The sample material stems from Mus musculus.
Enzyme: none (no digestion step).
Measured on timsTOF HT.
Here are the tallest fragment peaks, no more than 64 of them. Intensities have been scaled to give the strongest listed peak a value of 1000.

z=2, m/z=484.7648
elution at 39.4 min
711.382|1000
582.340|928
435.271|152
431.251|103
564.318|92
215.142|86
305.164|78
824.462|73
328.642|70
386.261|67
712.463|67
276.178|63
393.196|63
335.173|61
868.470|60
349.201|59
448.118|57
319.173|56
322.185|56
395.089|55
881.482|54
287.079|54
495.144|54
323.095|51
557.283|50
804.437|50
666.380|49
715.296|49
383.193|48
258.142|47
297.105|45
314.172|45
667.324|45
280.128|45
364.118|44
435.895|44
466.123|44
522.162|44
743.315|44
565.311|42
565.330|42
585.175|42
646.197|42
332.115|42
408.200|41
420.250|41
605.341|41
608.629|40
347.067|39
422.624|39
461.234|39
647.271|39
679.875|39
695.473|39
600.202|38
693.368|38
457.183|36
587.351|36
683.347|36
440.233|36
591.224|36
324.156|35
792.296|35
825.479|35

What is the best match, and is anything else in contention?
{"SGLEFIRF": 0.99}

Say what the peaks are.
258.142	b3
305.164	y2-NH3
322.185	y2
435.271	y3
565.311	y4-NH3
582.340	y4
693.368	y5-H2O
711.382	y5
824.462	y6
881.482	y7

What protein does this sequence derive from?
Pleckstrin homology domain-containing family M member 2 (Plekhm2, Q80TQ5), residues 144 to 151.